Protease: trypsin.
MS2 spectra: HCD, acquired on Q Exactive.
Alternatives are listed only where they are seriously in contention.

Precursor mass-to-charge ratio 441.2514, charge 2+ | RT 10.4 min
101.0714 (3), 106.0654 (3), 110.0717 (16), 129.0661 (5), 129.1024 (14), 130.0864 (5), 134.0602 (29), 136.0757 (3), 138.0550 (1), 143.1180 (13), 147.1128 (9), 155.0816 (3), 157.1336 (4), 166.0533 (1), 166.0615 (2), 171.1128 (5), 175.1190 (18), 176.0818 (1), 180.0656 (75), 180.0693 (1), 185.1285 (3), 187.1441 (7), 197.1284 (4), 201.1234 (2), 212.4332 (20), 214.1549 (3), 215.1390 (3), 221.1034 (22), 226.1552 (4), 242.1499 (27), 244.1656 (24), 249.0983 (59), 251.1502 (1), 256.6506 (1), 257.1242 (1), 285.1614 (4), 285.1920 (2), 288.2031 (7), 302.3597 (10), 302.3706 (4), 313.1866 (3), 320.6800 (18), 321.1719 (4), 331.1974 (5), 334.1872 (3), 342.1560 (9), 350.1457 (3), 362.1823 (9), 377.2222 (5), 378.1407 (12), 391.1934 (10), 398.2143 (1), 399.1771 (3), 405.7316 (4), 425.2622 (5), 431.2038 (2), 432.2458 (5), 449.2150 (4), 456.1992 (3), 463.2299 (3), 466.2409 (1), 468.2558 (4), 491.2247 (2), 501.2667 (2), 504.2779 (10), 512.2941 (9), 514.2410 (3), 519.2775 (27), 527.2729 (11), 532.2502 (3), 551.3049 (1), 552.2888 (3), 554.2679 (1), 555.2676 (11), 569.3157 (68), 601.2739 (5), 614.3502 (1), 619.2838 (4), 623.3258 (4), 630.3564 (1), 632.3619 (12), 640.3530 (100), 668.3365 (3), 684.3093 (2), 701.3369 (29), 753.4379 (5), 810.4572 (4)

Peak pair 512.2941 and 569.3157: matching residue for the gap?
It works out to 57.0216, which fits glycine (G) (residue mass 57.0215).

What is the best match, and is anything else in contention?
  AGIAGSHIR - 99%

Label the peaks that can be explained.
ion	m/z
a2	101.07
H immonium	110.07
b2	129.07
y1	175.12
a3	214.15
b3	242.15
y4++	256.65
y5++	285.16
a4	285.19
y2	288.20
b4	313.19
y6++	320.68
y7++	377.22
y8++	405.73
y3	425.26
precursor-H2O++	432.25
y4	512.29
y5-H2O	551.30
y5-NH3	552.29
y5	569.32
y6-NH3	623.33
y6	640.35
y7	753.44
y8	810.46

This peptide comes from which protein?
Cell division protein FtsA (ftsA, A0AAN5P865), residues 81 to 89.

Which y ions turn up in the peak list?
y1, y2, y3, y4, y5, y6, y7 and y8.